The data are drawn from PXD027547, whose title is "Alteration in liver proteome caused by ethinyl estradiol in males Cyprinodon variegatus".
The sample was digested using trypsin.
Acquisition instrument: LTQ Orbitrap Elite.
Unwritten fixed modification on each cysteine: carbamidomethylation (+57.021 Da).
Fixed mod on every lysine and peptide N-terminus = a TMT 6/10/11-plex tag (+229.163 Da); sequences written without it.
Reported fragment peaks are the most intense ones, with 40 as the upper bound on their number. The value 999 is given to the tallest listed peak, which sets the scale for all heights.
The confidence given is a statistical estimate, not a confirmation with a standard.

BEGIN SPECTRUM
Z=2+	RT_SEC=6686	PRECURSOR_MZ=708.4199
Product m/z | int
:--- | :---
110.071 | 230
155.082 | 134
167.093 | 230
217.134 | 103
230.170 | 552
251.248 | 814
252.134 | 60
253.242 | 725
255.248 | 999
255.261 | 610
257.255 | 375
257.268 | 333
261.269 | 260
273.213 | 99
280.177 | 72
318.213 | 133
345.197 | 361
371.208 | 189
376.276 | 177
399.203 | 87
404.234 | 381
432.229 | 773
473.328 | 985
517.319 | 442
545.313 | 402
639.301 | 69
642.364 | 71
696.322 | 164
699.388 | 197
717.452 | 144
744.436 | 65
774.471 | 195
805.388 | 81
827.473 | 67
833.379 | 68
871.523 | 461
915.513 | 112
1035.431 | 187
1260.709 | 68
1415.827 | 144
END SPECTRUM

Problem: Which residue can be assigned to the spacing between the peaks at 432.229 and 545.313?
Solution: Gap of 113.084 observed, consistent with residue mass 113.084 for leucine or isoleucine (L/I).

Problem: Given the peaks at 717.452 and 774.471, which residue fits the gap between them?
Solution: It works out to 57.019, which fits glycine (G) (residue mass 57.021).

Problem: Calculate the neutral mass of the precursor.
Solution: 1414.825 Da, calculated as (m/z − 1.00728) × 2.

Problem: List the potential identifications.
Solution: DSLPGPFPK [almost certain]

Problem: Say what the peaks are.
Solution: 376.276 (y1 +K) | 473.328 (y2 +P) | 717.452 (y4 +PF) | 774.471 (y5 +G) | 871.523 (y6 +P) | 345.197 (b1 +D) | 432.229 (b2 +S) | 545.313 (b3 +L) | 642.364 (b4 +P) | 699.388 (b5 +G) | 404.234 (a2) | 517.319 (a3) | 1415.827 (precursor) | 252.134 (internal PGP) | 399.203 (internal PGPF) | 230.170 (whole tag)

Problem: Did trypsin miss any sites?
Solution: No missed cleavages.

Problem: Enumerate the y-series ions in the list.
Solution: y1, y2, y4, y5 and y6.

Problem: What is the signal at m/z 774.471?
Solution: The signal at m/z 774.471 corresponds to y5, namely the last 5 residues (GPFPK), charge 1+.

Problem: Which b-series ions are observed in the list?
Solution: b1, b2, b3, b4 and b5.